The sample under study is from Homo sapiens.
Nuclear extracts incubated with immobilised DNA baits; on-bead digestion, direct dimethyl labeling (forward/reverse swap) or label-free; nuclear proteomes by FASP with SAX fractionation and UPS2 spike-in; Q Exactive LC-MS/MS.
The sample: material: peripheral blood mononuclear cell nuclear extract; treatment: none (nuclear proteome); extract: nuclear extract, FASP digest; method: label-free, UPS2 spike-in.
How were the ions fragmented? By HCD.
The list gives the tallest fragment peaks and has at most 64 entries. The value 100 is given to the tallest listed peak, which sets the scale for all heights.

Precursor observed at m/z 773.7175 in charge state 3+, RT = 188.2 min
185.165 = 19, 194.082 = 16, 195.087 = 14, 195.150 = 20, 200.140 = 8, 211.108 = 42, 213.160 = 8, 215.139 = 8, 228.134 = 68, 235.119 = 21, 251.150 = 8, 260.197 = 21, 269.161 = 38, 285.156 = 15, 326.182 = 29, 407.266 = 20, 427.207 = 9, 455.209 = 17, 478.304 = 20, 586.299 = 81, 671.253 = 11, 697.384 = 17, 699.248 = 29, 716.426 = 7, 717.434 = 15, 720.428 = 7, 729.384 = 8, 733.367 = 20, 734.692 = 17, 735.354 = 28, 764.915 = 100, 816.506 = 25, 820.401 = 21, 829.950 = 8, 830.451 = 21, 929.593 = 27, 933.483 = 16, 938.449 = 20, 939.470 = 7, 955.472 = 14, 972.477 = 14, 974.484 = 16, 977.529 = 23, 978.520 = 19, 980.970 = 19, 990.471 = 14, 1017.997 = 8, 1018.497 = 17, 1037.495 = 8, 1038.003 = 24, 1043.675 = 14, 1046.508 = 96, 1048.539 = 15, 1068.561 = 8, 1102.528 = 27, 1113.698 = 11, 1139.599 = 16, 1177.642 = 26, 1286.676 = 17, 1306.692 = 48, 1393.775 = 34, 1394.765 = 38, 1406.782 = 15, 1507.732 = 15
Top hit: VQGSC[+57.0215]EGAHPHLLLSFPYGHL (confidence 99%)
Chemical formula: C105H155N29O29S; Calculated monoisotopic mass: 2318.1266 Da; Matched intensity: 38%; Bond coverage: 11 of 20; Organism: Homo sapiens; Neutral mass: 2318.131 Da; Order not shown by the fragments: V1-Q2, C5-E6, G7-H9, P10-L13, P17-Y18, H20-L21
Ions assigned: 200.140 a2, 211.108 b2-NH3, 228.134 b2, 251.150 y2-H2O, 269.161 y2, 285.156 b3, 326.182 y3, 586.299 y5, 697.384 y12(2+), 733.367 y6, 820.401 y7, 829.950 y15(2+), 933.483 y8, 974.484 y17(2+), 1017.997 y18(2+), 1018.497 y18(2+) M+1, 1037.495 y19-H2O(2+), 1046.508 y19(2+), 1393.775 y12